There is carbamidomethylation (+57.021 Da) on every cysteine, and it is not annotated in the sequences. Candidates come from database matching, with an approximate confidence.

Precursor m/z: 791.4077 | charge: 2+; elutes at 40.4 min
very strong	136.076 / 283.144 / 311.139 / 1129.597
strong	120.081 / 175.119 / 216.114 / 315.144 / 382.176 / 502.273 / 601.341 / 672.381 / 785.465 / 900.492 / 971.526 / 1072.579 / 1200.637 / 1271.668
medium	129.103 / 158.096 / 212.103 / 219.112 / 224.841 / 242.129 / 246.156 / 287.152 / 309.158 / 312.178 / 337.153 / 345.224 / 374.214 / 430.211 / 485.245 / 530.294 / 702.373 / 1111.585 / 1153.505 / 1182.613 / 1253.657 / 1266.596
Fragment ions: imm. F at 120.081, imm. Y at 136.076, y1 at 175.119, int(FA) at 219.112, y2 at 246.156, a2 at 283.144, b2 at 311.139, y3 at 374.214, b3 at 382.176, y4-NH3 at 485.245, y4 at 502.273, y5 at 601.341, y6 at 672.381, y7 at 785.465, y8 at 900.492, y9 at 971.526, y10 at 1072.579, y11-H2O at 1111.585, y11 at 1129.597, y12-H2O at 1182.613, y12 at 1200.637, y13-H2O at 1253.657, y13 at 1271.668
Leading candidate: YFAAGTADLAVQQAR
Chance of being right: 0.99
Modified residues: none
Precursor error: +3.9 ppm
Matched intensity: 81%
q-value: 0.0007
Species: Streptomyces peucetius
Order not fixed by the main ion series: Y1-F2

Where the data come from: Material from Streptomyces peucetius subsp. caesius was analysed. Proteins were subjected to digestion with trypsin. Fragmentation by HCD; spectra measured on Q Exactive HF.